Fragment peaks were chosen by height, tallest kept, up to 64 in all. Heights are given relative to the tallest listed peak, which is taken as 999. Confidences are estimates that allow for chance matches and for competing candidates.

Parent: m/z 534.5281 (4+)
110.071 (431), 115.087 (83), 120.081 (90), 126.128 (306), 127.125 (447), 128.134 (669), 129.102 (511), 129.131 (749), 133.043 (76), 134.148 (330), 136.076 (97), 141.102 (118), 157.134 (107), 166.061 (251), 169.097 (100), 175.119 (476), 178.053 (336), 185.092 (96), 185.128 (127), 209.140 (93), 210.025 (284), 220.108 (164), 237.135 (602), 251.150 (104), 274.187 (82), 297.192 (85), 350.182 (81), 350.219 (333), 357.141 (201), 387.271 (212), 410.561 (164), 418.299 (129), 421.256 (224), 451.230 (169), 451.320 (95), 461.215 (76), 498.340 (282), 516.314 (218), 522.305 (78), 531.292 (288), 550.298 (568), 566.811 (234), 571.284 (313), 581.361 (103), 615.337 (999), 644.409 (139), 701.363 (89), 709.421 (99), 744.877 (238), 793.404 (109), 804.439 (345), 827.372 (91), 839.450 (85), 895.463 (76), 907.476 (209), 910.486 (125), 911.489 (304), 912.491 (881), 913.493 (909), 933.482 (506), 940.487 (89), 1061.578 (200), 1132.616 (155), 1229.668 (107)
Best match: VHLAEPSGDPAKEC[Carbamidomethyl]KEIVR
Confidence: near certain, 99%
Molecular formula: C91H151N27O30S
Mass error: -0.4 ppm
Intensity explained: 49%
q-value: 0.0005
Source protein: 14 kDa phosphohistidine phosphatase (Phpt1, Q9DAK9)
Order not shown by the fragments: V1-H2, G8-D9
Ion assignments: y1 (175.119), y2 (274.187), y3 (387.271), y4 (516.314), y5 (644.409), y6 (804.439), y7 (933.482), y8 (1061.578), y8^2 (531.292), y9 (1132.616), y9^2 (566.811), y10 (1229.668), y10^2 (615.337), y10^3 (410.561), y12^2 (701.363), y13^2 (744.877), y14^2 (793.404), b2 (237.135), b3 (350.219), b4 (421.256), b5 (550.298), a2 (209.140), a5 (522.305), internal-PA-CO (141.102), internal-LA-CO (157.134), internal-PA (169.097), internal-PS (185.092), internal-LA (185.128), internal-HL (251.150), internal-PAK (297.192), internal-PSGD (357.141), internal-HLAE (451.230), immonium H (110.071), immonium C(cam) (133.043)

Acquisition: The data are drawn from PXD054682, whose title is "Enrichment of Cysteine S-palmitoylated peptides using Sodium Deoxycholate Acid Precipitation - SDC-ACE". Species listed for the study: Acyrthosiphon pisum and Mus musculus. Conditions of this sample: material: tissue membrane protein fraction (pooled TMT mix of six tissues); tmt channels: kidney, heart, brain, liver, brown adipose tissue, white adipose tissue (2 replicates each), tissue mixture; extract: SDC-ACE enriched de-palmitoylated peptides; method: TMTpro labelling, high pH RP fractionation, Orbitrap Exploris 480, HCD; fraction: high pH fraction 03. Enzyme: trypsin. Ions fragmented via HCD.